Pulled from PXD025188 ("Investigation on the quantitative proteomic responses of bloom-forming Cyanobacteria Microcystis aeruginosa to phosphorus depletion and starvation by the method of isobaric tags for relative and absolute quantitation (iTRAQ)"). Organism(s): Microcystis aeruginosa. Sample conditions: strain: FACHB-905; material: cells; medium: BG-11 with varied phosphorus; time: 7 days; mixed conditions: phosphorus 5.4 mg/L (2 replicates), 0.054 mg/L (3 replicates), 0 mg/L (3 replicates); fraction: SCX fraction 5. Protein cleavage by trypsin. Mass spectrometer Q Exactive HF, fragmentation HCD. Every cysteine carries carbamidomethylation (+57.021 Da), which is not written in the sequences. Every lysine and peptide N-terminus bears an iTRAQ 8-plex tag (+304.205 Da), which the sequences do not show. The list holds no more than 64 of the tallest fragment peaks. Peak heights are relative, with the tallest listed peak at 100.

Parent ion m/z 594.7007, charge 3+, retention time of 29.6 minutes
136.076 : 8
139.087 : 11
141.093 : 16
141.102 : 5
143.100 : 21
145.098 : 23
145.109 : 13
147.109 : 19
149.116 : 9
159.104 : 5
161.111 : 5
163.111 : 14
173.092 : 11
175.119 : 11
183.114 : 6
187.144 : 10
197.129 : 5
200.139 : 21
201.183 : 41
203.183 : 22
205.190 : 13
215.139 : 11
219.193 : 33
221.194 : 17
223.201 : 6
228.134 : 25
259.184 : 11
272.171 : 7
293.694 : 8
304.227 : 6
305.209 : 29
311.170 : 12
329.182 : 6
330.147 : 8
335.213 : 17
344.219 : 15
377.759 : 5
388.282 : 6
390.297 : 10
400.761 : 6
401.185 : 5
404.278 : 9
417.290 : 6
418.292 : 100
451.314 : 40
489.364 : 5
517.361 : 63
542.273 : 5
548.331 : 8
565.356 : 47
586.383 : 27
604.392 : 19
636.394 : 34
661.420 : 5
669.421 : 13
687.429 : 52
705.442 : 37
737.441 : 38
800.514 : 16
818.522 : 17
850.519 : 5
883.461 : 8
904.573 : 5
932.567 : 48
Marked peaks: y1 +K (451.314), y2 +N (565.356), y3 +A (636.394), y4 +T (737.441), y5 +I (850.519), b1 +L (418.292), b2 +V (517.361), b3 +S (604.392), b4 +T (705.442), b5 +I (818.522), b6 +N (932.567), y2-NH3 (548.331), b3-H2O (586.383), b4-H2O (687.429), b5-H2O (800.514), a1 (390.297), a2 (489.364), a6 (904.573), int TA (173.092), int TI-CO (187.144), int TI-H2O (197.129), int IN-CO (200.139), int TI (215.139), int IN (228.134), int TIN-H2O (311.170), int TIN (329.182), cleaved tag (305.209)
Rank 1: LVSTINITANK, 99%
PTMs: only the fixed ones; Theoretical neutral mass: 1781.0872 Da; Precursor error: -3.9 ppm; Explained intensity: 62%; Backbone bonds with an ion: 10 of 10; Protein's organism: Microcystis aeruginosa